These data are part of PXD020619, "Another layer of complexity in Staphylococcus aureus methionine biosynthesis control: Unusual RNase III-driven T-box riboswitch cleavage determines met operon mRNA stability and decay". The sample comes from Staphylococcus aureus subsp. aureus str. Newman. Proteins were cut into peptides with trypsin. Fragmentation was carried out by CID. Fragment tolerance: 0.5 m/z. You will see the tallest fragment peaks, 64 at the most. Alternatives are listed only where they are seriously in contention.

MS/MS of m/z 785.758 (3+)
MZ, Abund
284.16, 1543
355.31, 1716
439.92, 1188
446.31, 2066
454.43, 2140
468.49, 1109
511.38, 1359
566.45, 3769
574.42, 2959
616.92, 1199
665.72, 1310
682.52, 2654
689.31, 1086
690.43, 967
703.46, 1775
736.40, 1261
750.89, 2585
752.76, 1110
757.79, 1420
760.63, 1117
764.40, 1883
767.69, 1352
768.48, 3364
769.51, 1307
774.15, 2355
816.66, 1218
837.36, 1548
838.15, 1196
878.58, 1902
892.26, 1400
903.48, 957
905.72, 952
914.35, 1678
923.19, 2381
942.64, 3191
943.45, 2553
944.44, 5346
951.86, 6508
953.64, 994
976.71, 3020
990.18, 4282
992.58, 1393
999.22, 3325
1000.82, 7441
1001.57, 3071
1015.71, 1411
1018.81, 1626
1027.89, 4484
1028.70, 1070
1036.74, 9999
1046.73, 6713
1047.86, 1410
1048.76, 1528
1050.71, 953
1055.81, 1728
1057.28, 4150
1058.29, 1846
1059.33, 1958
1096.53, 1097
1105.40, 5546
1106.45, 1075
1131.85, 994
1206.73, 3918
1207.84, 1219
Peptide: (+57.02)-ILAVGGNPVGTLTEC(+57.02)LEQSIVK (70%) / another sequence or form (30%)
Labelled peaks: 355.31 [b3], 446.31 [y4], 454.43 [b4], 511.38 [b5], 566.45 [b12-H2O++], 574.42 [y5], 616.92 [b13-H2O++], 682.52 [b7], 703.46 [y6], 816.66 [y7], 878.58 [b9], 923.19 [y17++], 951.86 [y18++], 976.71 [y8], 990.18 [b19-H2O++], 999.22 [b19++], 1036.74 [y20++ or b11], 1046.73 [b20-H2O++], 1055.81 [b20++], 1105.40 [b21++], 1206.73 [y10], 1207.84 [y10 M+1]